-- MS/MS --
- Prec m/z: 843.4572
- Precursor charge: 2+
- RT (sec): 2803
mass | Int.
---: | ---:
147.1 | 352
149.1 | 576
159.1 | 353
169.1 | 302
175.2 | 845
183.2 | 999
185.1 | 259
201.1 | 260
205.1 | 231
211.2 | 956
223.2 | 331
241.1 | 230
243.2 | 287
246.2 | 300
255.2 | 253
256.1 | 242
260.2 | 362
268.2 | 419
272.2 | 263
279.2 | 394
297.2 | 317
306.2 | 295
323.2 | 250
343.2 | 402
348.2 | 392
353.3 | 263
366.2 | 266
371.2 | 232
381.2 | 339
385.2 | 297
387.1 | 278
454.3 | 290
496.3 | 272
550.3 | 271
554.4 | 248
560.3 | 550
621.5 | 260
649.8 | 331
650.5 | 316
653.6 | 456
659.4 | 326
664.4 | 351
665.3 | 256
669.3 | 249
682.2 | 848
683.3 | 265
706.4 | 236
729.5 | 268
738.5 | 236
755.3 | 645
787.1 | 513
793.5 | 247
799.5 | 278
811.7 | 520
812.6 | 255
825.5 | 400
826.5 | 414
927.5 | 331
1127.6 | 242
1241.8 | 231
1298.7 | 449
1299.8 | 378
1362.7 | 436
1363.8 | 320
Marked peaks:
y1 +K	147.1
y2 +L	260.2
y5 +KEM(ox)	664.4
y6 +E	793.5
y11 2+	653.6
y12 +G	1362.7
y13 2+ +I	738.5
y14 2+ +P	787.1
b2 +LP	211.2
b4 +IG	381.2
y2-NH3	243.2
y13-H2O 2+	729.5
b3-H2O	306.2
b7-NH3	706.4
a2	183.2
a4	353.3
y12 13C	1363.8
Candidate: LPIGPMNAVEKEM(ox)LK, high
Mods: oxidation on M13
Elemental formula: C74H128N18O22S2
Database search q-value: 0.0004
From protein: malate dehydrogenase (Tb10.61.0980, Q387X2)
Species: Trypanosoma brucei
Precursor neutral mass: 1684.900 Da
Stretches of unproven order: P5-V9, K11-M13

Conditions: The sample under study is from Trypanosoma brucei. Biotin labelling (100 µM, 20 min), mitochondrial isolation, streptavidin bead pulldown, SDS-aided on-bead precipitation and trypsin digestion; nano-LC on a 65 cm CSH C18 column, Orbitrap Fusion Lumos, DDA with HCD and ion trap MS2. Recorded for this sample: strain: procyclic form 29-13; material: mitochondrial extract; extract: streptavidin pulldown of biotinylated proteins; genotype: parental (no TurboID). Cleavage enzyme: trypsin. Which instrument and fragmentation? Orbitrap Fusion Lumos and HCD. Expect fragment mass errors of up to 0.5 m/z.